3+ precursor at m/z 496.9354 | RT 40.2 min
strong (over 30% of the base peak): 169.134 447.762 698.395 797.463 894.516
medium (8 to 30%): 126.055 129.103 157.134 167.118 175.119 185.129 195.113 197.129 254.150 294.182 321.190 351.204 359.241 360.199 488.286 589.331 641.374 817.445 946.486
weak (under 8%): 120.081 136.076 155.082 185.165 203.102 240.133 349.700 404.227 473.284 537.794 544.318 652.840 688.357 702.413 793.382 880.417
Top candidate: LATEKEDLTEAIR (confidence 0.99)
Molecular formula: C63H109N17O24
Calculated mass: 1487.7831 Da
Precursor error: +0.8 ppm
Species: Paracoccus denitrificans
Precursor neutral mass: 1487.784 Da
What each peak is: 157.134 a2 | 167.118 b2-H2O | 175.119 y1 | 185.129 b2 | 359.241 y3 | 488.286 y4 | 537.794 y9++ | 589.331 y5 | 652.840 y11++ | 688.357 y12++ | 702.413 y6 | 817.445 y7 | 946.486 y8

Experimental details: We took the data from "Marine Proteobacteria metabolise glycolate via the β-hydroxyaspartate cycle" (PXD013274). The biological source of the sample is Paracoccus denitrificans PD1222. The study asks how marine Proteobacteria assimilate glyoxylate derived from glycolate, and proposes the β-hydroxyaspartate cycle. The proteome of Paracoccus denitrificans grown on glycolate was compared with growth on succinate, with four replicate cultures per carbon source. Mid-exponential cells in minimal medium with succinate or glycolate; SDS lysis with heat and sonication, TCEP reduction, iodoacetamide alkylation, SP3 cleanup, trypsin digestion, C18 desalting; LC-MS/MS on Q Exactive. Conditions of this sample: strain: PD1222; material: cells; time: mid-exponential phase; extract: SDS lysate, tryptic peptides (SP3). Digestion of the proteins employed trypsin. Data were collected on Q Exactive.